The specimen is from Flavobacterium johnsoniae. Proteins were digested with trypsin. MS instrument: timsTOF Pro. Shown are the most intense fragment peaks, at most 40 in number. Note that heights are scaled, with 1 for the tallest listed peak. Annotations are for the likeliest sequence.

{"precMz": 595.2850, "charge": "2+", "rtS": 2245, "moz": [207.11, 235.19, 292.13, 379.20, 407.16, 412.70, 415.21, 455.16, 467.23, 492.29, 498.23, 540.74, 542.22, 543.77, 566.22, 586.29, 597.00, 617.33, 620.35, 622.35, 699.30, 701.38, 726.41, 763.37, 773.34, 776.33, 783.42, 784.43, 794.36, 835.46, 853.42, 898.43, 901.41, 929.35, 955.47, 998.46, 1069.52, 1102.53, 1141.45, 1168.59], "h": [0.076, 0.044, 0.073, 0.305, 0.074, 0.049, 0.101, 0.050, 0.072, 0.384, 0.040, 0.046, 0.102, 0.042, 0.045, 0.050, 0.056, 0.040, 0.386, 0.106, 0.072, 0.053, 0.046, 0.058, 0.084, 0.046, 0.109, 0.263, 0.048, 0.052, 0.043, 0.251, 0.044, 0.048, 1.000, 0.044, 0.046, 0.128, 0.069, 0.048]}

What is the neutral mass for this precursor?
1188.555 Da, from (m/z − 1.00728) × 2.

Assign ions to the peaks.
- 379.20: y3
- 492.29: y4
- 620.35: y5
- 783.42: y6
- 898.43: y7
- 955.47: y8
- 1102.53: y9
- 292.13: b3
- 407.16: b4
- 207.11: a2
- 586.29: p-H2O 2+

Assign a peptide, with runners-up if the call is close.
SFGDYQIGFR
ID confidence: 0.99

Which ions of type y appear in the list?
y3, y4, y5, y6, y7, y8 and y9.

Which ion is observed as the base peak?
m/z 955.47, ion y8, the last 8 residues (GDYQIGFR), charge 1+.

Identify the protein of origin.
TonB-dependent transporter Oar-like beta-barrel domain-containing protein (Fjoh_3920, A5FCY5), residues 276 to 285.

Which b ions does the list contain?
b3 and b4.